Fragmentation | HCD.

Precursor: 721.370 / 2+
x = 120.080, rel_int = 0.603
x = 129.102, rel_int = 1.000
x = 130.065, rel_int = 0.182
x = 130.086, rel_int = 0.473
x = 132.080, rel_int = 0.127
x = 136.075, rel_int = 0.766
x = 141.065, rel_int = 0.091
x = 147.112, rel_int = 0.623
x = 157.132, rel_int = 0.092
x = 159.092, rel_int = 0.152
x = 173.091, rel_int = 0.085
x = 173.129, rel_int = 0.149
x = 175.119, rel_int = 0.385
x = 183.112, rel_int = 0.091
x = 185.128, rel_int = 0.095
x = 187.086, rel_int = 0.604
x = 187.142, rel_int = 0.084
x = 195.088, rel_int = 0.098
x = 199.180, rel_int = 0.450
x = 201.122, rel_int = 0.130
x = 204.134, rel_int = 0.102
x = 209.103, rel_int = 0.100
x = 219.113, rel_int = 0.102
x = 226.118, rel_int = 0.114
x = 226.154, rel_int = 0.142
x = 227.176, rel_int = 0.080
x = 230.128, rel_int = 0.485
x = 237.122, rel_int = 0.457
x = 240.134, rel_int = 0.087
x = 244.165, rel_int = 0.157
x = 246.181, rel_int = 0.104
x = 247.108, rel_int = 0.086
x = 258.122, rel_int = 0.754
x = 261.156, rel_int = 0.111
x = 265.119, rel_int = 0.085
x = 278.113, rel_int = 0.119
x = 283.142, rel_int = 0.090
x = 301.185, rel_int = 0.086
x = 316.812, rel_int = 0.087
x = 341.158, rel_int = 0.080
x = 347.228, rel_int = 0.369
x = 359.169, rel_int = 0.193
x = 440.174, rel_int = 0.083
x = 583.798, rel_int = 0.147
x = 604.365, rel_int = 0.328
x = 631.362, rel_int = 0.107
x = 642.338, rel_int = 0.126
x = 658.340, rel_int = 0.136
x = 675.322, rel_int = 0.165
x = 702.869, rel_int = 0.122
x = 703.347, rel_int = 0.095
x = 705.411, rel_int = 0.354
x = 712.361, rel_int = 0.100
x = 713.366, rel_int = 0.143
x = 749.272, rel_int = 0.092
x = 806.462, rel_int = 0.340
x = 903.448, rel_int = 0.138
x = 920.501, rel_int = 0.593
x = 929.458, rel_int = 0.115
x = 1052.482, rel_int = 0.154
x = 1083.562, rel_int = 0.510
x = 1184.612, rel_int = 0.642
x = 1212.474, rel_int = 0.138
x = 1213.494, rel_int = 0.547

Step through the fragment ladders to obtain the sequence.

Precursor record: m/z 721.370 | charge 2+ | neutral mass 1440.725 Da.

y ladder (C-terminus first), start = water + proton (19.018):
y1 147.112: +128.094 = K
y2 246.181: +99.069 = V
y3 347.228: +101.047 = T
y 604.365: +257.137 = a gap that fits E + K, or R + T (order open)
y 705.411: +101.046 = T
y 806.462: +101.051 = T
y 920.501: +114.039 = N
y 1083.562: +163.061 = Y
y 1184.612: +101.050 = T
From the last y ion to the whole peptide (MH+): 257.12 = a gap that fits A + W, or E + K, or E + Q (order open)

Beginning at a proton (1.007), read the b ions from the N-terminus:
b2 258.122: +257.115 = a gap that fits A + W, or E + Q (order open)
b3 359.169: +101.047 = T

Together the steps give (257.115 Da)TYNTT(257.137 Da)TVK, with each open stretch written as its mass.

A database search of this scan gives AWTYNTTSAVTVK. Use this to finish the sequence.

AW weighs 257.116, for the gap of 257.115.
SAV weighs 257.138, for the gap of 257.137.
Total: 1440.725 Da calculated, 1440.725 Da from the precursor.

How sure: confident, 99%
Fragment annotation: 147.11 -> y1, 246.18 -> y2, 347.23 -> y3, 604.37 -> y6, 705.41 -> y7, 806.46 -> y8, 920.50 -> y9, 1083.56 -> y10, 1184.61 -> y11, 258.12 -> b2, 359.17 -> b3, 129.10 -> y1-H2O, 130.09 -> y1-NH3, 341.16 -> b3-H2O, 230.13 -> a2, 712.36 -> p-H2O(2+), 173.13 -> VT-CO internal, 183.11 -> VT-H2O internal, 201.12 -> VT internal, 237.12 -> TY-CO internal, 247.11 -> TY-H2O internal, 265.12 -> TY internal, 278.11 -> YN internal, 136.08 -> immonium Y, 159.09 -> immonium W